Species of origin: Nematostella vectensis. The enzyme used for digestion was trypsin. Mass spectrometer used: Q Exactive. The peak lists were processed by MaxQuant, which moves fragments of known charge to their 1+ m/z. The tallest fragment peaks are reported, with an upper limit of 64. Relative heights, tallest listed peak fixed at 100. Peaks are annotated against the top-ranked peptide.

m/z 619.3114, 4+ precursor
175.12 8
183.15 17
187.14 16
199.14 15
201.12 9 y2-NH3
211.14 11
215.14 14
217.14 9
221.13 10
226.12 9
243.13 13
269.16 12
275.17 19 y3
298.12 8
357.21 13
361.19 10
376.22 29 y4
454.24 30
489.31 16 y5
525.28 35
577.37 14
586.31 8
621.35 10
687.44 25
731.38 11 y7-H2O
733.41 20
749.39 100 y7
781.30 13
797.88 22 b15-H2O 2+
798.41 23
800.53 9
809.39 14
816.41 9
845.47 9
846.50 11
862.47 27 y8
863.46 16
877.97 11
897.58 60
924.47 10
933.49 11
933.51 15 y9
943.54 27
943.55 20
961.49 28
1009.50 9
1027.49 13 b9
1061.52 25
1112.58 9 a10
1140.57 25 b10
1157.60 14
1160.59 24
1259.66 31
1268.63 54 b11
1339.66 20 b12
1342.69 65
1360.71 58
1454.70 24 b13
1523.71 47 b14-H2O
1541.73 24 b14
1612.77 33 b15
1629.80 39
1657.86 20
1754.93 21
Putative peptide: MKIEGTHTEIQADSAIEMLTGAK (0.99)
Mods: none | Chemical formula: C104H176N28O37S2 | Monoisotopic mass: 2473.2193 Da | Precursor mass error: -1.1 ppm | Intensity explained: 36% | Bonds covered: 11 of 22 | Residues whose order the peaks leave open: M1-E9, E17-M18, G21-K23